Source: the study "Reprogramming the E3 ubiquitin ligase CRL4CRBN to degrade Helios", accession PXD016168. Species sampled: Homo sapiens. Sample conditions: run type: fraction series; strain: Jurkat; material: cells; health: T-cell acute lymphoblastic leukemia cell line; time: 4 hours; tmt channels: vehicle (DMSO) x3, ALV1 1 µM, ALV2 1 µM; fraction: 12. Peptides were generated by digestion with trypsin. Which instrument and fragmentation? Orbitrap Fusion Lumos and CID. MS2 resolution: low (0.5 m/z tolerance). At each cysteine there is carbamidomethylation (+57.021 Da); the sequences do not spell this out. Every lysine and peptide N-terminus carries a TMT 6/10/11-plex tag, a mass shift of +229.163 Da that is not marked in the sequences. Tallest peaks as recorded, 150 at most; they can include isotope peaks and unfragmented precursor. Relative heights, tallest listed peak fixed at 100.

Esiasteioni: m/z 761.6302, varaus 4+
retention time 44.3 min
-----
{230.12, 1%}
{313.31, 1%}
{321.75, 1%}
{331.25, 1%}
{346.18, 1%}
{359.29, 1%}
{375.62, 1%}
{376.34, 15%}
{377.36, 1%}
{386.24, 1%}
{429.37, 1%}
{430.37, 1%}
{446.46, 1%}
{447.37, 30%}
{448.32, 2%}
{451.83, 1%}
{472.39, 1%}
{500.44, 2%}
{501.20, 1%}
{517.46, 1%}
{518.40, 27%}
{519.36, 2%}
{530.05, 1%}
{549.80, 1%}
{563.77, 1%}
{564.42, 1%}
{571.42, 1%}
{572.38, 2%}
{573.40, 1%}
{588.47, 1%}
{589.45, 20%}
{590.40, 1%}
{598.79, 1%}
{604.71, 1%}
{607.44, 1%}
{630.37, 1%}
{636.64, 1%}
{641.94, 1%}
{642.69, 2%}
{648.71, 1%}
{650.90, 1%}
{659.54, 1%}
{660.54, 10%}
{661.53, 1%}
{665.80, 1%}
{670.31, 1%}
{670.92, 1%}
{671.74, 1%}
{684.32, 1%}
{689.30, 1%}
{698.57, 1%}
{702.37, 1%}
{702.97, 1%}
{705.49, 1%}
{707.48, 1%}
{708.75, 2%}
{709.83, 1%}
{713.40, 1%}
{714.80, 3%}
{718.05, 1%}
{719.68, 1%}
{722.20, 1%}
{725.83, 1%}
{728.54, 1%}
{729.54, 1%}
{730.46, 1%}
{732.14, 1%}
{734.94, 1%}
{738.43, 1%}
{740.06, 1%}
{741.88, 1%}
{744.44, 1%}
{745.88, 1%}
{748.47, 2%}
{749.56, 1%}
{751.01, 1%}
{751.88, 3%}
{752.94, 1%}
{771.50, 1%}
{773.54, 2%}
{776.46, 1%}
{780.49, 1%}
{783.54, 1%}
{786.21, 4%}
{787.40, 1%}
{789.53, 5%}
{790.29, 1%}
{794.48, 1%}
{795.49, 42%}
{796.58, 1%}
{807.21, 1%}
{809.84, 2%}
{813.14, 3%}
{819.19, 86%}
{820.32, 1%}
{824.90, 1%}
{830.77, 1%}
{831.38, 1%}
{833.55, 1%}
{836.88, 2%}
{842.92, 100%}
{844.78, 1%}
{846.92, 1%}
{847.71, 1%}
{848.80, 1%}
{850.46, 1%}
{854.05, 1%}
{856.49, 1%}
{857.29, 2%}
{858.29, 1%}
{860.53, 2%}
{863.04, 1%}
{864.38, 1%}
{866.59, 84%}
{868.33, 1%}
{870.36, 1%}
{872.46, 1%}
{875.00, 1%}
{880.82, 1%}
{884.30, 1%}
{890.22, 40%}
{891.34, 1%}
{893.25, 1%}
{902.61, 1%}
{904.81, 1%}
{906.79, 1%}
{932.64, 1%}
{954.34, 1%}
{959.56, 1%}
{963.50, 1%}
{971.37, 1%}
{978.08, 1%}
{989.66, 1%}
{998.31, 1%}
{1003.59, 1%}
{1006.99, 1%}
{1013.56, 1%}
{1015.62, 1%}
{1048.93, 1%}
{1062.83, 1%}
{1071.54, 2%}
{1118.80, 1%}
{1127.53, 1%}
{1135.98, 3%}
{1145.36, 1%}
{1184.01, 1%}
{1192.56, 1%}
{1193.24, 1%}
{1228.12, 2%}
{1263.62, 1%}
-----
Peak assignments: y1+ 376.34, y1+ isotope 377.36, y2+ 447.37, y2+ isotope 448.32, y3+ 518.40, y3+ isotope 519.36, y4+ 589.45, y4+ isotope 590.40, y5+ 660.54, y5+ isotope 661.53, b20+++ 714.80, b22+++ 795.49, b23+++ 819.19, b24+++ 842.92, b25+++ 866.59, b26+++ 890.22, b21++ 1135.98
Proposed sequence: GLGDSGSEGHSSLSSHSNSEELAAAAK [99%]
Formula: C119[13C]8H205N35[15N]2O49; Calculated monoisotopic mass: 3042.4896 Da; Species: Homo sapiens